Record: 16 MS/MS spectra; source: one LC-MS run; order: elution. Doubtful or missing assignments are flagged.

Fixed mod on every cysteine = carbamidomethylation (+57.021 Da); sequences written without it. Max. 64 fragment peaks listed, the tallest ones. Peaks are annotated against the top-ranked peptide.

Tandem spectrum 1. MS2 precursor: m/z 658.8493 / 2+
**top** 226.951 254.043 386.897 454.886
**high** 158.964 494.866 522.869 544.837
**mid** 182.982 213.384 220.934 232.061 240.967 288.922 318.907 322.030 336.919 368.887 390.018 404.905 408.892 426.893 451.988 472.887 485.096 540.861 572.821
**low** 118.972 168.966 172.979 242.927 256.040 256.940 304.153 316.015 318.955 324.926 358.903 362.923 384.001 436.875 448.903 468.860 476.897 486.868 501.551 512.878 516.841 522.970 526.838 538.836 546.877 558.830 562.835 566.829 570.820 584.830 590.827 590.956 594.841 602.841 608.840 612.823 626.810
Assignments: -
Match: no confident match

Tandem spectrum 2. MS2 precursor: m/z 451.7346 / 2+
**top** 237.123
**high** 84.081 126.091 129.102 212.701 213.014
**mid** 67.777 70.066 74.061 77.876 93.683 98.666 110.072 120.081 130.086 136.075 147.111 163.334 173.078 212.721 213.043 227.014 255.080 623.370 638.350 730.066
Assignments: -
Match: not identified

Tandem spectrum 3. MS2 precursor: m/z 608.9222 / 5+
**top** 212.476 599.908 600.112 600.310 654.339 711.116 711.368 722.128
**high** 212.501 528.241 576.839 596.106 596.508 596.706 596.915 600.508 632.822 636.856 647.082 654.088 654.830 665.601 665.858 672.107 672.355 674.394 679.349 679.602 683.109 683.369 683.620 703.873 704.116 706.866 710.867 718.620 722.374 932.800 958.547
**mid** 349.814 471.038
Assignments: -
Match: no peptide assigned

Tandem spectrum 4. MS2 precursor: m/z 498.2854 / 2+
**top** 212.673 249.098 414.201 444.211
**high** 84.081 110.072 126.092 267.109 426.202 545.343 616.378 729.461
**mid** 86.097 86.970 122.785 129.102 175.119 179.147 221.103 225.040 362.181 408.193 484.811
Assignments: 249.10 b2-H2O, 616.38 y5, 729.46 y6, 267.11 b2, 110.07 H immonium, 126.09 K(ac)-NH3 immonium, 545.34 y4, 86.10 L/I immonium, 175.12 y1, 362.18 b3-H2O
Match: EHLASK(ac)IR (confidence 95%)
Formula: C43H74N14O13
Monoisotopic mass: 994.5560 Da
Bonds covered: 4 of 7
From protein: Protein Niban 2 (Niban2, Q8R1F1)
Residues the ladder does not order: E1-H2, S5-I7

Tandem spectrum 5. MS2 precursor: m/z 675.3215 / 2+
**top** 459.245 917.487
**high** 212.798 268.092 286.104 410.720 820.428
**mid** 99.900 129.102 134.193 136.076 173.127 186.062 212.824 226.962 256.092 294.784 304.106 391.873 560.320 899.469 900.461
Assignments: -
Match: not identified

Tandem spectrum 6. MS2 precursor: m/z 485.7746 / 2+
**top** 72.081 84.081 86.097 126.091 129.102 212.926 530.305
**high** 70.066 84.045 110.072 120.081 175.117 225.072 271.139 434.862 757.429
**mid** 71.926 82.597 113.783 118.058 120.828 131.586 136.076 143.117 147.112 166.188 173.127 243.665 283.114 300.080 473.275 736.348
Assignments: -
Match: unidentified

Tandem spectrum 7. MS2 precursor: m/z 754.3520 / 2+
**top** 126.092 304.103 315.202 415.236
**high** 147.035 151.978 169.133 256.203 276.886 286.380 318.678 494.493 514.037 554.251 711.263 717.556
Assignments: 126.09 K(ac)-NH3 immonium, 415.24 b3, 315.20 y3
Match: LMK(ac)ICM(ox)NEDPAK (confidence 60%)

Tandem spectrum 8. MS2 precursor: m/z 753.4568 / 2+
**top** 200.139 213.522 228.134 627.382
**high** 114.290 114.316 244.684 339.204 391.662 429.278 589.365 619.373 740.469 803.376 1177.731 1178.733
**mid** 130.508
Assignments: 228.13 b2, 200.14 a2, 627.38 y6, 589.37 y11++, 1178.73 y11 M+1, 1177.73 y11, 339.20 int PAK(ac), 429.28 y4, 740.47 y7
Match: NITPAK(ac)VIPTPGKK (confidence 90%)
Formula: C69H120N18O19
Monoisotopic mass: 1504.8977 Da
Bonds covered: 5 of 13
From protein: Nucleolin (Ncl, P09405)
Residues the ladder does not order: N1-I2, P4-V7, P9-T10, P11-K14

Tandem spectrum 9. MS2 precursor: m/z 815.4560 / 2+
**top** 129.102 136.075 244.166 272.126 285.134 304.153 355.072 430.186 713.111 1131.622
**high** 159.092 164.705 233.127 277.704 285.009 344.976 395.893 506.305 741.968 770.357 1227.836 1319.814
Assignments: 272.13 b3, 129.10 y1-H2O, 244.17 y2, 1131.62 y9
Match: DGVVKPLK(ac)CTVFPK (confidence 60%)

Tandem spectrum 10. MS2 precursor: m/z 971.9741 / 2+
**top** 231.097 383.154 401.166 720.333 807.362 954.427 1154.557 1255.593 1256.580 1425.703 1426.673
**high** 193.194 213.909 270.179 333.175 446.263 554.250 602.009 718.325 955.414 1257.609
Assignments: 1255.59 y11, 954.43 y8, 1154.56 y10, 807.36 y7, 401.17 b4-H2O, 1425.70 y12, 231.10 b2, 720.33 y6, 333.18 y3, 446.26 y4, 270.18 int VK(ac)
Match: TESTVK(ac)TTVFSCNLGEK (confidence 99%)
Formula: C82H135N21O31S
Monoisotopic mass: 1941.9354 Da
Bonds covered: 9 of 16
From protein: Fatty acid-binding protein 5 (Fabp5, Q05816)
Residues the ladder does not order: T1-E2, S3-V5, T8-V9, C12-N13, G15-K17

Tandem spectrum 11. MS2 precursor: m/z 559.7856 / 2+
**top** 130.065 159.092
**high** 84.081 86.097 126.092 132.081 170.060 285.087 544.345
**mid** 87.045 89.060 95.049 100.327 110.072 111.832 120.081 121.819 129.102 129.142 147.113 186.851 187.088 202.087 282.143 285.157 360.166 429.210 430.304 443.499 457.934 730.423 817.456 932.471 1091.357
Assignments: 159.09 W immonium, 126.09 K(ac)-NH3 immonium, 544.35 y4, 86.10 L/I immonium, 84.08 K-NH3 immonium, 430.30 y3, 932.47 y7, 817.46 y6, 147.11 y1, 129.10 y1-H2O, 730.42 y5
Match: WDSWNK(ac)LK (confidence 99%)
Formula: C53H75N13O14
Monoisotopic mass: 1117.5556 Da
Bonds covered: 6 of 7
From protein: Acyl-CoA-binding protein (Dbi, P31786)
Residues the ladder does not order: K6-L7

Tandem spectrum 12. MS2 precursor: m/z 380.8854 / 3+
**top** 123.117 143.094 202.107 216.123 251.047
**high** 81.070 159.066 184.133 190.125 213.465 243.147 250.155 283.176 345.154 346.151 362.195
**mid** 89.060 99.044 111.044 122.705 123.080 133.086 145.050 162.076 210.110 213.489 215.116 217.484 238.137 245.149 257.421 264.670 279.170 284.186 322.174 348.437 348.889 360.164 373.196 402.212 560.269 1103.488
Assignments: -
Match: no peptide assigned

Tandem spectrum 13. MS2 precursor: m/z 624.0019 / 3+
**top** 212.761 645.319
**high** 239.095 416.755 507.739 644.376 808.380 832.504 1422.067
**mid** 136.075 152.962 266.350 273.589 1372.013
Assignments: 645.32 y6, 808.38 y7, 416.76 b7++, 644.38 b6-H2O, 832.50 b7, 136.08 Y immonium
Match: QHGIILK(ac)MVYPQADSK (confidence 60%)

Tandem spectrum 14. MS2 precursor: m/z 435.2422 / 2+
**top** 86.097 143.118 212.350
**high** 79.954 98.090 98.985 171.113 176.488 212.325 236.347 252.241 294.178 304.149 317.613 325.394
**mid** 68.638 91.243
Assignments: -
Match: unassigned

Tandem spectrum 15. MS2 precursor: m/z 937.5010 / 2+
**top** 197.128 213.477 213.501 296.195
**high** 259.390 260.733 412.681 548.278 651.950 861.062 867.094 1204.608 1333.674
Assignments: 296.20 b3-H2O, 197.13 b2-H2O, 1204.61 y11, 1333.67 y12, 548.28 y5
Match: ITVVQEVDTVEICGALK (confidence 60%)

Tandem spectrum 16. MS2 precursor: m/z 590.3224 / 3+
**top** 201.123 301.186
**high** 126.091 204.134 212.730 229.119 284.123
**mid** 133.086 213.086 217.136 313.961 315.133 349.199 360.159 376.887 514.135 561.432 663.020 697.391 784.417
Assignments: 301.19 y3, 201.12 a2, 229.12 b2, 126.09 K(ac)-NH3 immonium, 204.13 y2, 284.12 int PDA, 349.20 y7++, 697.39 y7, 360.16 b3, 213.09 int PD, 784.42 y8
Match: DIMLATGK(ac)LSPDAIPGK (confidence 90%)
Formula: C78H133N19O25S
Monoisotopic mass: 1767.9441 Da
Bonds covered: 6 of 16
From protein: Fatty acid synthase (Fasn, P19096)
Residues the ladder does not order: D1-I2, L4-L9, P11-I14, G16-K17

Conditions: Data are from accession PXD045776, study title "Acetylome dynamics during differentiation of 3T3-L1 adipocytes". Sample origin: Mus musculus. Sample conditions: strain: 3T3-L1; material: differentiating adipocyte cells; extract: acetyl-lysine peptide immunoaffinity enrichment. Proteolysis was carried out with trypsin. Measured on Q Exactive HF.